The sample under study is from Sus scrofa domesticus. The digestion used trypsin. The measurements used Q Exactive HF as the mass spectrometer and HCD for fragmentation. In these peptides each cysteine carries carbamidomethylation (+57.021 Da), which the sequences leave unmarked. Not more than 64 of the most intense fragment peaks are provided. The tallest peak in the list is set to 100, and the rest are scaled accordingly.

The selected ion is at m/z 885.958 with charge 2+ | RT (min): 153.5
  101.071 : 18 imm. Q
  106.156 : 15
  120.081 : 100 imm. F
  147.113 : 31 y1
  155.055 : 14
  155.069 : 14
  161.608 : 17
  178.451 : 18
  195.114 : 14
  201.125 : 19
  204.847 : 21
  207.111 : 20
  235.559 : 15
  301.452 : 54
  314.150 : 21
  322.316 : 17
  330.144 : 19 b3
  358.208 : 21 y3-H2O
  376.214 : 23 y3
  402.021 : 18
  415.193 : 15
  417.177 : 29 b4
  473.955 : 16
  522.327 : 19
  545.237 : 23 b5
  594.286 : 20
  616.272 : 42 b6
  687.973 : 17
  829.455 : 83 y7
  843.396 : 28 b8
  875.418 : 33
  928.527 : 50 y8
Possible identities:
1. [-17.0265]-QFASQANIVGPWIQTK, 99%
Formula: C82H123N21O23; Theoretical neutral mass: 1769.9101 Da; Bonds covered: 8 of 15; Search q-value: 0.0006; Protein match: Actinin, alpha 4 (ACTN4, A0A0B8S0C5); Residues: 653-668; Protein's organism: Sus scrofa; Neutral mass: 1769.901 Da